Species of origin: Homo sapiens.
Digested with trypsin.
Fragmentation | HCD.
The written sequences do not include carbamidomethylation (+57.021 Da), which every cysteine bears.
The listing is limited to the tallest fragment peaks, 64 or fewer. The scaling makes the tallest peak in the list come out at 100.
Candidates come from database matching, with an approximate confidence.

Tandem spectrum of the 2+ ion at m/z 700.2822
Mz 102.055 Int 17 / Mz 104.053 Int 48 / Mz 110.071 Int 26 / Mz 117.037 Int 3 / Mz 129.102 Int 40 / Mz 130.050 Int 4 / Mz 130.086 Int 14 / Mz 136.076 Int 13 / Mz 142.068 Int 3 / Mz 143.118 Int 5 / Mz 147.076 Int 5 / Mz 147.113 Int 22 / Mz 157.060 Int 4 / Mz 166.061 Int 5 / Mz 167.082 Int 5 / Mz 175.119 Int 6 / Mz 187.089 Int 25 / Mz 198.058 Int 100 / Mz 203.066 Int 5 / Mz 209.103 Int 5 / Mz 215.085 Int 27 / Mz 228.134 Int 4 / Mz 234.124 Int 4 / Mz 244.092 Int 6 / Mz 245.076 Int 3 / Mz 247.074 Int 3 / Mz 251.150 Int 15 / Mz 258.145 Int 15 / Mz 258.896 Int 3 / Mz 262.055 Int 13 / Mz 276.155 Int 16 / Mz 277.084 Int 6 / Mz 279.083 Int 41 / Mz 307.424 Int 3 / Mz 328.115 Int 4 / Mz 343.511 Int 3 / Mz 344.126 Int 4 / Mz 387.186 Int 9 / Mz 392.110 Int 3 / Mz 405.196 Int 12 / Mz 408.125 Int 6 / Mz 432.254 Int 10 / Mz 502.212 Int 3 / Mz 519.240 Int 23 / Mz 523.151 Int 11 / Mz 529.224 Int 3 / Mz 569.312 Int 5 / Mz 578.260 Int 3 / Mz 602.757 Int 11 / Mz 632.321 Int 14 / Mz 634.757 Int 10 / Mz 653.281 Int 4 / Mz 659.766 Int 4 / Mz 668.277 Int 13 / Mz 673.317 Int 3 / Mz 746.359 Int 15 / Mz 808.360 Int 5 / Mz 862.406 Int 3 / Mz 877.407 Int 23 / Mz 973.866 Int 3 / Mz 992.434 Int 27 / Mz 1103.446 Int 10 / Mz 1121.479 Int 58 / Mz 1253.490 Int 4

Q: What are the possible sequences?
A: MM(+15.99)EDMNLNEEK [confident]

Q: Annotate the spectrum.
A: y1 = 147.113, y2 = 276.155, y3 = 405.196, y4 = 519.240, y5 = 632.321, y6 = 746.359, y7 = 877.407, y8 = 992.434, y9 = 1121.479, y10++ = 634.757, b2 = 279.083, b3 = 408.125, b4 = 523.151, y1-H2O = 129.102, y1-NH3 = 130.086, y2-H2O = 258.145, y3-H2O = 387.186, y4-NH3 = 502.212, y10-CH4SO++ = 602.757, b2-CH4SO = 215.085, b3-CH4SO = 344.126, precursor-CH4SO++ = 668.277, internal-NL = 228.134, internal-NE = 244.092, internal-ED = 245.076, internal-DM = 247.074, internal-M(+15.99)E = 277.084, internal-M(+15.99)ED = 392.110, imm. E = 102.055, imm. M = 104.053

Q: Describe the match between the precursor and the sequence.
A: The calculated value is m/z 700.2805, and the resulting error is +2.4 ppm.